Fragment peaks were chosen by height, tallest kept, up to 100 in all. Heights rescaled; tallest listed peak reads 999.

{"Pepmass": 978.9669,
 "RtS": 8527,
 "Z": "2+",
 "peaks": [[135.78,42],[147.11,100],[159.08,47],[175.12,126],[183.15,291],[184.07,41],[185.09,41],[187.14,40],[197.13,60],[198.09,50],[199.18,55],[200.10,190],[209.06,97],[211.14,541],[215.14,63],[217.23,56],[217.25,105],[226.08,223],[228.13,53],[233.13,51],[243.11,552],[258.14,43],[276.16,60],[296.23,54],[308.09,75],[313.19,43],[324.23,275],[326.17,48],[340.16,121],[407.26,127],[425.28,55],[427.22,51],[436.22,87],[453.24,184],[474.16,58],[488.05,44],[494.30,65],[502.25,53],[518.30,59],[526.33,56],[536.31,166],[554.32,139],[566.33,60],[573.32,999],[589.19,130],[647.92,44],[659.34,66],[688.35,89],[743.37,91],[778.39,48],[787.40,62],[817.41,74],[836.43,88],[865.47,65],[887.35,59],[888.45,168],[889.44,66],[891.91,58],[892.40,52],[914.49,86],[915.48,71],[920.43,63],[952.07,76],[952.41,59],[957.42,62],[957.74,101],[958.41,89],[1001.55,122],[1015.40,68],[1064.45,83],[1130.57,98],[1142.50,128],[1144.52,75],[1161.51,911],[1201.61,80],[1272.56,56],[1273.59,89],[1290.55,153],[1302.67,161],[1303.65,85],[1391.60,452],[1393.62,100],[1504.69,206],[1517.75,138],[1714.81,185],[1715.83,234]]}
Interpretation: NQPLITEPSC[Carbamidomethyl]EDPSLEK [99%]
Mods: carbamidomethylation on C10 | Molecular formula: C82H133N21O32S | Monoisotopic mass: 1955.9146 Da | Precursor error: +2.4 ppm | Bond coverage: 11 of 16 | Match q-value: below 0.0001 | Organism: Danio rerio | Neutral mass: 1955.919 Da
Assignments: 147.11 -> y1 | 276.16 -> y2 | 573.32 -> y5 | 688.35 -> y6 | 1064.45 -> y9 | 1161.51 -> y10 | 1290.55 -> y11 | 1391.60 -> y12 | 1504.69 -> y13 | 1714.81 -> y15 | 243.11 -> b2 | 340.16 -> b3 | 453.24 -> b4 | 566.33 -> b5 | 258.14 -> y2-H2O | 226.08 -> b2-NH3 | 436.22 -> b4-NH3 | 183.15 -> PL-CO internal | 185.09 -> PS internal | 187.14 -> IT-CO internal | 197.13 -> IT-H2O internal | 211.14 -> PL internal | 215.14 -> IT internal | 324.23 -> PLI internal | 425.28 -> PLIT internal | 427.22 -> PSLE internal | 474.16 -> EPSC[Carbamidomethyl] internal | 554.32 -> PLITE internal | 589.19 -> PSC[Carbamidomethyl]ED internal
Likely co-fragmented peptide: AQLQSQTAEITQLQNER, charge 2, m/z 979.50; its peaks: 175.12 -> y1 | 200.10 -> b2 | 313.19 -> b3 | 659.34 -> y5 | 787.40 -> y6 | 888.45 -> y7 | 1130.57 -> y9 | 1201.61 -> y10 | 1302.67 -> y11 | 1517.75 -> y13

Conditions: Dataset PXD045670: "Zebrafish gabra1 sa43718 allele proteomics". Species sampled: Danio rerio. Sample details: material: whole brain homogenate. Protease for the digest: trypsin. Instrument of acquisition: Q Exactive.